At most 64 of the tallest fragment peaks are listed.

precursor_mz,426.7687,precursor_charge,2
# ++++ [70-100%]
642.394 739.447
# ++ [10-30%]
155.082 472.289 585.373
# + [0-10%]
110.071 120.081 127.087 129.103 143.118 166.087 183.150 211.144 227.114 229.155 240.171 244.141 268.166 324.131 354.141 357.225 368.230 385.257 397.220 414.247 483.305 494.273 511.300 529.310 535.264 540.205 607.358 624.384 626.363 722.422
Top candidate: IPGLSRPL - very strong
PTMs: none
Formula: C39H69N11O10
Bonds covered: 6 of 7
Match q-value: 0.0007
Organism: Caenorhabditis elegans
Observed mass: 851.523 Da
Residues whose order the peaks leave open: P7-L8
Assignments: 229.155 y2, 385.257 y3, 472.289 y4, 585.373 y5, 642.394 y6, 739.447 y7, 211.144 b2, 268.166 b3, 624.384 b6, 368.230 y3-NH3, 722.422 y7-NH3, 607.358 b6-NH3, 183.150 a2, 240.171 a3, 127.087 int PG-CO, 155.082 int PG, 244.141 int SR, 357.225 int LSR, 414.247 int GLSR, 511.300 int PGLSR

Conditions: The biological source of the sample is Caenorhabditis elegans. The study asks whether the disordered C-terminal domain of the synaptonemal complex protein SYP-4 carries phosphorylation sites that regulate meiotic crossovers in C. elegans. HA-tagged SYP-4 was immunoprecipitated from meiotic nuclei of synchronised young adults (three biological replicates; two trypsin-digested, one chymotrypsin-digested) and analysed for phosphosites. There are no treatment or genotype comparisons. Recorded for this sample: strain: syp-4::ha(ie29); gfp::cosa-1(meIs8); genotype: HA-tagged SYP-4, GFP-tagged COSA-1; material: meiotic nuclei from germline; time: young adult (48 hours after L1); medium: peptone-enriched nematode growth medium with E. coli OP50; treatment: bait: anti-HA antibody (SYP-4::HA); extract: anti-HA immunoprecipitation, in-gel digestion. The proteins were cleaved with chymotrypsin.